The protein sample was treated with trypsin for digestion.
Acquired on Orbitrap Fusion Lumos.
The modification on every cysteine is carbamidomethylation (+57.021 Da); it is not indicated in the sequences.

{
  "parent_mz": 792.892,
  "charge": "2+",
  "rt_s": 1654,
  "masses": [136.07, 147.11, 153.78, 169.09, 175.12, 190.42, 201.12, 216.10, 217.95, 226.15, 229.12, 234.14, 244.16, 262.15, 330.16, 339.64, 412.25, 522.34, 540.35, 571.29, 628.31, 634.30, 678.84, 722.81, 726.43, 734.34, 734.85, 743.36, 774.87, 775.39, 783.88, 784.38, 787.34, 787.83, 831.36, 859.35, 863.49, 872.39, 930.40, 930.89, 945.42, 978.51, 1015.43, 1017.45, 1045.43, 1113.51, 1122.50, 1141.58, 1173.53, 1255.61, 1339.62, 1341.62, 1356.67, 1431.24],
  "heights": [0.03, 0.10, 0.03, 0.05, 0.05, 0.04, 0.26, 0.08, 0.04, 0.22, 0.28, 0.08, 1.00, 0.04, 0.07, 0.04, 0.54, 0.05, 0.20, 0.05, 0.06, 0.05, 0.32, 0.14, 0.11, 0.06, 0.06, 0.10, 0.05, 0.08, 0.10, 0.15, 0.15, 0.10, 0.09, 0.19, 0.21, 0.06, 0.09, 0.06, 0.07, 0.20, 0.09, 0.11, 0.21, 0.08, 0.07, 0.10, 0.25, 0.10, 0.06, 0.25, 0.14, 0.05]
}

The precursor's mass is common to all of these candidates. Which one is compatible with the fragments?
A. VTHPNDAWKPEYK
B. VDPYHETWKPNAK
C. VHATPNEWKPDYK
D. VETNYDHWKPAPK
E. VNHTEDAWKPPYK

VETNYDHWKPAPK, listed as D.

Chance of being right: 99%
Interpreted peaks:
Imm-Y	136.07
y1	147.11
PA internal	169.09
a2	201.12
TN internal	216.10
y2-H2O	226.15
b2	229.12
y2	244.16
b3	330.16
y4	412.25
y5	540.35
y9 2+	571.29
y10 2+	628.31
y11 2+	678.84
y6	726.43
y12-NH3 2+	734.85
y12 2+	743.36
prec-H2O 2+	783.88
prec-NH3 2+	784.38
a7	831.36
b7	859.35
y7	863.49
y8	978.51
b8	1045.43
y9	1141.58
b9	1173.53
y10	1255.61
b11	1341.62
y11	1356.67